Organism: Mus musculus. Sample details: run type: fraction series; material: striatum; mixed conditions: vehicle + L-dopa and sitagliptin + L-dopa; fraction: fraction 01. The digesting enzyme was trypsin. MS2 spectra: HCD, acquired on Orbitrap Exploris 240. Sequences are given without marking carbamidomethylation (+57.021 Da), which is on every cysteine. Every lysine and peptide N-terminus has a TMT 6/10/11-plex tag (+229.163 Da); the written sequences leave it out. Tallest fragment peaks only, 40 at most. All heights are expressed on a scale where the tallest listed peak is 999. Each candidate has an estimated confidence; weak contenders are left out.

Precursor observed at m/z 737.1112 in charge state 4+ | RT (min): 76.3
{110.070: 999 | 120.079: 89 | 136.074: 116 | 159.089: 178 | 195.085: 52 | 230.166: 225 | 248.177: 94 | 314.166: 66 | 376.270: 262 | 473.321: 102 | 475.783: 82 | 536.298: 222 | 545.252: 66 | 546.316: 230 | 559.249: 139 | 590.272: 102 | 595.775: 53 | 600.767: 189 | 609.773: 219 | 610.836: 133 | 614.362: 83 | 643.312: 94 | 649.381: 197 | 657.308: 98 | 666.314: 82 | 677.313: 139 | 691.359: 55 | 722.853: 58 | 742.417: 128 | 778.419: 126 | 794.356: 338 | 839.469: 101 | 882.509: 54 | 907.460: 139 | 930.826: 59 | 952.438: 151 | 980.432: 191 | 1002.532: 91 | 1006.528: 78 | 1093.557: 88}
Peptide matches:
  CEAFGWHTIIVDGHSVEELCK | confident
Mods: only the fixed ones; Chemical formula: C125[13C]8H203N31[15N]2O38S2; Calculated monoisotopic mass: 2944.4617 Da; Error: -15.6 ppm; Share of listed intensity explained: 71%; Bonds covered: 14 of 20; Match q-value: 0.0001; Taxon: Mus musculus; Observed mass: 2944.416 Da
Peak identities: immonium H 110.07, b5 794.36, y1 376.27, intact tag 230.17, y2 536.30, b8++ 609.77, y3 649.38, b6 980.43, b8-H2O++ 600.77, immonium W 159.09, a6 952.44, y5 907.46, b7++ 559.25, y4 778.42, b3 590.27, b9-H2O++ 657.31, immonium F 120.08, y7 1093.56, b9++ 666.31, y6 1006.53, b10++ 722.85, internal GH 195.09